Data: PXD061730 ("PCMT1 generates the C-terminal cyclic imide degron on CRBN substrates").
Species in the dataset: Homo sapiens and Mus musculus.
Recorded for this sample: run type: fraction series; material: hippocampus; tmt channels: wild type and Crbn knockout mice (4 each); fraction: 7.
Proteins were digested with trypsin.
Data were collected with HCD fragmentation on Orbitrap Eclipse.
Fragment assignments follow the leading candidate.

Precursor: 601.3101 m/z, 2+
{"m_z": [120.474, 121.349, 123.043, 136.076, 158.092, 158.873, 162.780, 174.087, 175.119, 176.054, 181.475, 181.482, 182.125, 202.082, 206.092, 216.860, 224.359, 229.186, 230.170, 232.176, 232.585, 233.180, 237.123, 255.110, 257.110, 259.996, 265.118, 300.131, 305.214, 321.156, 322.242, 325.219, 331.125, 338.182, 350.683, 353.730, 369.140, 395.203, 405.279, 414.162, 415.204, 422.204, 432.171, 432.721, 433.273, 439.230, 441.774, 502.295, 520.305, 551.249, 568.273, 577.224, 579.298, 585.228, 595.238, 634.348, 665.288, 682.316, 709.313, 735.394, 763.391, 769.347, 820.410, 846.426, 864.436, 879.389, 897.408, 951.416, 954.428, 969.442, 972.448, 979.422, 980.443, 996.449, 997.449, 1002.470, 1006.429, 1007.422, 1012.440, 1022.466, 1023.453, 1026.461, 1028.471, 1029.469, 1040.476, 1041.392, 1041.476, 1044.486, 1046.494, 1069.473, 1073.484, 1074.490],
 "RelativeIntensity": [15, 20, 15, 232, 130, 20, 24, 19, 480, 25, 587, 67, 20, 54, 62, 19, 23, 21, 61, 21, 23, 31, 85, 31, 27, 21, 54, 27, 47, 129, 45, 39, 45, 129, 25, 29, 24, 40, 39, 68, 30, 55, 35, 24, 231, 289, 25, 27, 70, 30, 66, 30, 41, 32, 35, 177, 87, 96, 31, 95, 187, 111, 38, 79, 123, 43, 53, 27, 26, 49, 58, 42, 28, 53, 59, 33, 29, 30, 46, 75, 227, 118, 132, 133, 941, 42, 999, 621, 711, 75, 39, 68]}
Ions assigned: 136.076 = imm(Y), 158.092 = y1-NH3, 175.119 = y1, 305.214 = cleaved tag, 321.156 = y2-NH3, 331.125 = internal SNE, 338.182 = y2, 405.279 = a1, 422.204 = y3-NH3, 432.171 = internal SNET, 433.273 = b1, 439.230 = y3, 502.295 = b2-H2O, 520.305 = b2, 551.249 = y4-NH3, 568.273 = y4, 634.348 = b3, 665.288 = y5-NH3, 682.316 = y5, 735.394 = a4, 763.391 = b4, 769.347 = y6, 846.426 = b5-H2O, 864.436 = b5
Peptide candidates:
1. (+304.21)-QSNETYR - 99%
Modified residues: a TMTpro tag on the N-terminus | Mass error: -0.3 ppm | Cleavages seen: 6 of 6 | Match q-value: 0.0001 | Residues the ladder does not order: none